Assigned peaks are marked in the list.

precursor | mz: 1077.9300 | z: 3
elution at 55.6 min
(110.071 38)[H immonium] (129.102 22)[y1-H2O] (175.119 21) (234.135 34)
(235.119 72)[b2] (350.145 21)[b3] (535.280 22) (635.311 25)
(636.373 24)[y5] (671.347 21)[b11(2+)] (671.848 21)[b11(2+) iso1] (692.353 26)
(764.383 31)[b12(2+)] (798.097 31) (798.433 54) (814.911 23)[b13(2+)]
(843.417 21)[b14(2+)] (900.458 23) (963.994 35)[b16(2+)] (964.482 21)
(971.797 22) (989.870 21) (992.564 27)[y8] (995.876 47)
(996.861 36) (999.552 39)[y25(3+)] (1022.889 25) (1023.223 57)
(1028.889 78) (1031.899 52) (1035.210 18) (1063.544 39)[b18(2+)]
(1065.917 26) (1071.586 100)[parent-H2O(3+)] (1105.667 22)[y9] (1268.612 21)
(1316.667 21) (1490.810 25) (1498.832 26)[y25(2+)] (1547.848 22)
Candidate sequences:
- HPDVVQRQHMLWTGIQAKLEKVYNLVK selected as M+1, 90%
PTMs: none; Theoretical neutral mass: 3229.7546 Da; Protein match: DNA-directed RNA polymerase III subunit RPC5 (POLR3E, Q9NVU0); Location: 412-438; Protein's organism: Homo sapiens

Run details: Sampled organism(s): Homo sapiens. The digesting enzyme was trypsin. The peptide ions were fragmented by HCD.